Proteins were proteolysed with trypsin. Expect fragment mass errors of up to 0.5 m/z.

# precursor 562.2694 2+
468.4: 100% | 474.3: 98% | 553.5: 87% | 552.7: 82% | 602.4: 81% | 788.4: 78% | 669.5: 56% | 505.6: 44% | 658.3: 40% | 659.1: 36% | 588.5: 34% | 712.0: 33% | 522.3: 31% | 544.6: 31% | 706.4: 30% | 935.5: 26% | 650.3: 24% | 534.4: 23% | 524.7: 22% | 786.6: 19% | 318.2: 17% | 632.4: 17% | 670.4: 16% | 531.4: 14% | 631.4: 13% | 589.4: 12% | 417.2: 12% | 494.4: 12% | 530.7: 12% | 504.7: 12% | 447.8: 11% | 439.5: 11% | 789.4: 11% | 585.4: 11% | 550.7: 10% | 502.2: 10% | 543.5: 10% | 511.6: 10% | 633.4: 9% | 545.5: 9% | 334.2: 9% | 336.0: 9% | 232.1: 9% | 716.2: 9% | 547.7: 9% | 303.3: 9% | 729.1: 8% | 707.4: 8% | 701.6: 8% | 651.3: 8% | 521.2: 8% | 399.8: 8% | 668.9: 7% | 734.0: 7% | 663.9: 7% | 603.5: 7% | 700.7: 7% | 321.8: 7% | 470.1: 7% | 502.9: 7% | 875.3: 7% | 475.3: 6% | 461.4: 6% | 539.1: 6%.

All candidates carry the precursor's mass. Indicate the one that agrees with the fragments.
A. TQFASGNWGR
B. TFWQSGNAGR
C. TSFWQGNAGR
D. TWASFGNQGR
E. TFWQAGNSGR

Choice C (TSFWQGNAGR). Counting the matched b and y ions gives 5 for A, 8 for B, 13 for C, 5 for D and 3 for E.

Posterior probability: 0.99
Identified fragments:
232.1 y2
303.3 y3
318.2 b3-H2O
417.2 y4
468.4 y8++
474.3 y5
475.3 y5 M+1
494.4 a4
502.9 y9-H2O++
522.3 b4
553.5 p-H2O++
585.4 y6-NH3
602.4 y6
603.5 y6 M+1
632.4 b5-H2O
650.3 b5
651.3 b5 M+1
788.4 y7
789.4 y7 M+1
875.3 b8-NH3
935.5 y8